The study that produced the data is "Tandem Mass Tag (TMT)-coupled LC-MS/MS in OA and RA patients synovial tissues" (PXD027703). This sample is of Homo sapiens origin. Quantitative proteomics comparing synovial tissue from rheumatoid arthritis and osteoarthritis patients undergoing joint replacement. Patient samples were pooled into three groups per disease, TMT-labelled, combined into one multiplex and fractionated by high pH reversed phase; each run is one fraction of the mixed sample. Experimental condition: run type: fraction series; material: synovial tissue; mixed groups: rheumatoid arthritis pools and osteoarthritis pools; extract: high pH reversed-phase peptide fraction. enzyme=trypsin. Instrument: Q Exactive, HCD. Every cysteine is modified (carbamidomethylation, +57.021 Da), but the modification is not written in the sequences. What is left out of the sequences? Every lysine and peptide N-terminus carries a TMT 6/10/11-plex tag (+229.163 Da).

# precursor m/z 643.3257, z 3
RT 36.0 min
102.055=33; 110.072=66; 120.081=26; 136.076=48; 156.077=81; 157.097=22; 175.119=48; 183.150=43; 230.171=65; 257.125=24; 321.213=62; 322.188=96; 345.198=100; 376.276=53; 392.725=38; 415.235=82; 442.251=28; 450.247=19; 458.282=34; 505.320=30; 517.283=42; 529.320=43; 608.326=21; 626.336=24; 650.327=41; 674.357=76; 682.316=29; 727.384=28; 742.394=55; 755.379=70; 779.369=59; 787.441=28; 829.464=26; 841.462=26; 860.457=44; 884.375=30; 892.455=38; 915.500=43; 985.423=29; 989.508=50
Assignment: DPPSEPSPLEAEFQR (prob. 99%)
PTMs: only the fixed ones | Molecular formula: C82[13C]4H131N20[15N]O29 | Precursor mass error: +1.4 ppm | Share of listed intensity explained: 36% | Backbone bonds with an ion: 10 of 14 | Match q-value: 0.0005 | From protein: Receptor-type tyrosine-protein phosphatase C (PTPRC, P08575) | Organism: Homo sapiens | Neutral mass: 1926.955 Da | Order not fixed by the main ion series: P3-S4, P6-S7, A11-E12, F13-Q14
Assigned peaks: [(102.055, "E immonium"), (120.081, "F immonium"), (175.119, "y1"), (230.171, "whole tag"), (345.198, "b1"), (442.251, "b2"), (450.247, "y3"), (608.326, "b4-H2O"), (626.336, "b4"), (650.327, "y5"), (727.384, "a5"), (755.379, "b5"), (779.369, "y6"), (892.455, "y7"), (989.508, "y8")]